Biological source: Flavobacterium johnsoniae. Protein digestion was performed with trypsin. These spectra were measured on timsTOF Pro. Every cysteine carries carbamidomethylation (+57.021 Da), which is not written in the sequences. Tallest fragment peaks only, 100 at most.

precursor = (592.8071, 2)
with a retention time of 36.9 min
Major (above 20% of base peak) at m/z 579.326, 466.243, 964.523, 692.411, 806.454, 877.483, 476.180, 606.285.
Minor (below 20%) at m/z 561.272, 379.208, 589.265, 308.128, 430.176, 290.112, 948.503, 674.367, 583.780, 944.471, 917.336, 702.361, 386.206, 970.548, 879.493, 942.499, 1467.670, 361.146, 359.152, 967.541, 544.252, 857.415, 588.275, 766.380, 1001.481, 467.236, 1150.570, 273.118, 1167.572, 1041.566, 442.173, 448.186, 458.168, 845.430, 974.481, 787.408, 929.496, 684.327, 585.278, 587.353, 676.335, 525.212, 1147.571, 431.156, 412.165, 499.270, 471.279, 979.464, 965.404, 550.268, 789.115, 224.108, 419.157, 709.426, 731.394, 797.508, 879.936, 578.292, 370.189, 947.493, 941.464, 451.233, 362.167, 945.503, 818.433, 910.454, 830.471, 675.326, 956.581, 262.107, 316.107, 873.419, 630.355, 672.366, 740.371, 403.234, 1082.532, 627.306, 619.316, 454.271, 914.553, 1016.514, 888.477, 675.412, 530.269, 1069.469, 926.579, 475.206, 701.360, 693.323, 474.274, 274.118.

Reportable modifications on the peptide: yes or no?
Modifications to report: none.

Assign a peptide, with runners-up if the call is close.
GYSANLISGFR
Probability correct: 99%

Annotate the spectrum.
379.208 → y3
466.243 → y4
579.326 → y5
692.411 → y6
806.454 → y7
877.483 → y8
964.523 → y9
308.128 → b3
606.285 → b6
947.493 → y9-NH3
290.112 → b3-H2O
361.146 → b4-H2O
476.180 → b5-NH3
588.275 → b6-H2O
589.265 → b6-NH3
701.360 → b7-H2O
845.430 → b9-H2O
578.292 → a6
273.118 → int(SAN)
386.206 → int(SANL)

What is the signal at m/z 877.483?
It is y8 at m/z 877.483: the last 8 residues (ANLISGFR), charge 1+.

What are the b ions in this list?
b3 and b6.

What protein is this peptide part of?
SusC-like TonB-dependent receptor (Fjoh_0403, A5FMY7), residues 433 to 443.

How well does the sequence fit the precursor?
+0.9 ppm, based on a calculated m/z of 592.8066.